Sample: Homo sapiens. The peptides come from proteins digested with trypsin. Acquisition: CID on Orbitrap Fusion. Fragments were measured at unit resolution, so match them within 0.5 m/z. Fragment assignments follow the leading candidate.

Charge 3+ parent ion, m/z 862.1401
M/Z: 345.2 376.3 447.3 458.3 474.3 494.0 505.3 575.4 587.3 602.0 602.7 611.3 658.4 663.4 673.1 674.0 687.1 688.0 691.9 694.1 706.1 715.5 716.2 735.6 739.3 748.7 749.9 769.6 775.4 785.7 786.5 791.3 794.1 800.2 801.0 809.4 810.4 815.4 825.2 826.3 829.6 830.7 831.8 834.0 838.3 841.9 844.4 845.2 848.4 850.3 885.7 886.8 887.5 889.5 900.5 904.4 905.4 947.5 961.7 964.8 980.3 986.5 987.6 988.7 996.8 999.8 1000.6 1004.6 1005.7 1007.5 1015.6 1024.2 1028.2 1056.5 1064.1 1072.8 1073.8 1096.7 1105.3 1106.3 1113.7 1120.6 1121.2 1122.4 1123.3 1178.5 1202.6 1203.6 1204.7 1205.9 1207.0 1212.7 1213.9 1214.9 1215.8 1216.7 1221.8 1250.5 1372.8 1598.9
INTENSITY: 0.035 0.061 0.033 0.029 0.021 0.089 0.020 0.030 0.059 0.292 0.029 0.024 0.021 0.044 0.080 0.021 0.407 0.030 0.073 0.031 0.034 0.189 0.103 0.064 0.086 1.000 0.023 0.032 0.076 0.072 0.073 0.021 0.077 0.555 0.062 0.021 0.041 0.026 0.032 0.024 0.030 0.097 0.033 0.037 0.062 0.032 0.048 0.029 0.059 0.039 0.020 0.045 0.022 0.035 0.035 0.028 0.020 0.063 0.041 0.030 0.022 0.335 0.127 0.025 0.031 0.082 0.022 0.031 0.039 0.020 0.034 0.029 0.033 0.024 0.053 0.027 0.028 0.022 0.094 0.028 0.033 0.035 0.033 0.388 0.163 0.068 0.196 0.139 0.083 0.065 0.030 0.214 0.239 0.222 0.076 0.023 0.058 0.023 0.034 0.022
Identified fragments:
b(1): 345.2
y(1): 376.3
b(2): 458.3
y(7)²⁺: 494.0
y(2): 505.3
b(3): 587.3
b(4): 658.4
y(4): 663.4
b(8)²⁺: 687.1
b(9)²⁺: 735.6
b(5): 786.5
b(10)²⁺: 800.2
b(6): 887.5
y(6): 889.5
y(7): 986.5
y(7) 13C: 987.6
y(14)²⁺: 999.8
b(7): 1015.6
y(15)²⁺: 1064.1
b(16)²⁺: 1105.3
y(9): 1212.7
b(8): 1372.8
b(10): 1598.9
Match: [TMT6plex]-DIEAQTQK[TMT6plex]PEPPESAEK[TMT6plex] (almost certain, 99%)
Chemical formula: C104[13C]12H189N24[15N]3O38
Calculated mass: 2583.4000 Da
Precursor error: -0.6 ppm
Source protein: Phostensin (PPP1R18, Q6NYC8)
Position in protein: 348-364
Species: Homo sapiens